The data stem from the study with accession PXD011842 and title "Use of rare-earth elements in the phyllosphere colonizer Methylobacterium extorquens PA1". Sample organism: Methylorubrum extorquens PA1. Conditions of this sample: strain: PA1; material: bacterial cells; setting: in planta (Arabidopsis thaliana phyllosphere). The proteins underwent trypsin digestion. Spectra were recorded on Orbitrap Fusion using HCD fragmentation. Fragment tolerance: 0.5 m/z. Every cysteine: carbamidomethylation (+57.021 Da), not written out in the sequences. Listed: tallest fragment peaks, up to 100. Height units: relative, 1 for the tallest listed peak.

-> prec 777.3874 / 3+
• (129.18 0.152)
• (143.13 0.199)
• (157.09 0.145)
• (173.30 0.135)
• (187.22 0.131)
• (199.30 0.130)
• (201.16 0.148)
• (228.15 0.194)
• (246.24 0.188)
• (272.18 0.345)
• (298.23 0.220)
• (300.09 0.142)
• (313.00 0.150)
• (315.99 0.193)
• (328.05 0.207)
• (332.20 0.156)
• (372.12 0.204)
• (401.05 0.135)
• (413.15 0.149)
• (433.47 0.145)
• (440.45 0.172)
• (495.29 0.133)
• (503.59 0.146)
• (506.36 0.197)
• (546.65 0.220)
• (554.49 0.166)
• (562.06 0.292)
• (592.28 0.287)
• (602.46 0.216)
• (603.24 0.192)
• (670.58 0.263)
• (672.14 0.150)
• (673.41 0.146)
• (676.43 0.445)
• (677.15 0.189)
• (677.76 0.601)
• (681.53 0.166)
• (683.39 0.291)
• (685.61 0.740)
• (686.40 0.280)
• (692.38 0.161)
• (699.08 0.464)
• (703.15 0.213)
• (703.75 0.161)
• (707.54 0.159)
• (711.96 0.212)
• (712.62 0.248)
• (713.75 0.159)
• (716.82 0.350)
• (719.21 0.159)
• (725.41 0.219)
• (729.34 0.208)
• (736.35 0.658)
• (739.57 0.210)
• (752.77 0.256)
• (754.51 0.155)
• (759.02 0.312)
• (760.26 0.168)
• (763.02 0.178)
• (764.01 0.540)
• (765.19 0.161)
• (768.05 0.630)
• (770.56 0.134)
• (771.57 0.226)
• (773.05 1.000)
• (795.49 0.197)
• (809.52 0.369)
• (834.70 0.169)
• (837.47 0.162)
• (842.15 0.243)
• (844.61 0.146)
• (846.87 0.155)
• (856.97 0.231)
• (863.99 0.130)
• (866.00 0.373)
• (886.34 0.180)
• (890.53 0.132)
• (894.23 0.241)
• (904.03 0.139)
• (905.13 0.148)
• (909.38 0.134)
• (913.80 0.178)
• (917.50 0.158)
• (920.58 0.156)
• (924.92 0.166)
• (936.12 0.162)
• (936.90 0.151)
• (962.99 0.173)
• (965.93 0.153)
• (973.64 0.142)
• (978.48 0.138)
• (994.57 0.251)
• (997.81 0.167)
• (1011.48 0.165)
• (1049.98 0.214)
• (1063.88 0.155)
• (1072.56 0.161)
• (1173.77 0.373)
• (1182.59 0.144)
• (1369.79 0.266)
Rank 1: AAAEDAALM[Oxidation]TPVTVELQQHYR, very strong
Elemental formula: C100H160N28O34S
Theoretical neutral mass: 2329.1372 Da
Share of listed intensity explained: 20%
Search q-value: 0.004
Protein: Alpha/beta hydrolase (KEC54_00270, A0AAX3WH99)
Species: Methylorubrum extorquens
Fragment annotation:
685.61	y11^2
736.35	y12^2
676.43	y11-18^2
1173.77	y9
866.00	y14^2
809.52	y13^2
1369.79	y11
994.57	y17^2
771.57	precursor-18^3
143.13	b2
1072.56	y8
844.61	y6
157.09	y1-18
973.64	y7